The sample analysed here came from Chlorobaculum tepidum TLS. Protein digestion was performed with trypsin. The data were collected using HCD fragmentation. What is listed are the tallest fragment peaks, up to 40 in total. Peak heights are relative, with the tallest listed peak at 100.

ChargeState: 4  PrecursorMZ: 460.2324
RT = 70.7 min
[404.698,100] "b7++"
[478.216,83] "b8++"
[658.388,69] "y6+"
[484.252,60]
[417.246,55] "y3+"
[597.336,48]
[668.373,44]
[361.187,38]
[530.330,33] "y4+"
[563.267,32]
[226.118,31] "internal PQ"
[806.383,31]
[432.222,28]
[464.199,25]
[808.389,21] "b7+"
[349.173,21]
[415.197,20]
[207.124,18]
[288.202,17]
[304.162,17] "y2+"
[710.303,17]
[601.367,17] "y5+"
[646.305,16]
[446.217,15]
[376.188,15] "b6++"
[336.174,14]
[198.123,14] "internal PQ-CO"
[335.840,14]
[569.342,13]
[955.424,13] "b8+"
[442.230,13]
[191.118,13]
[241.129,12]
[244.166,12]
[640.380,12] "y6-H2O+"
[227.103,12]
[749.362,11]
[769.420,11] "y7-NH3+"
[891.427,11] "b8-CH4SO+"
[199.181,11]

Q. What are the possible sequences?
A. HMRPTQGM(ox)PQGAIIER (confidence 99%)

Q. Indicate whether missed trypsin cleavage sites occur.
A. No site was missed.

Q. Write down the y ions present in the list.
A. y2, y3, y4, y5 and y6.

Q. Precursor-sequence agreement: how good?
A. m/z (calc) = 460.2345; error = -4.5 ppm.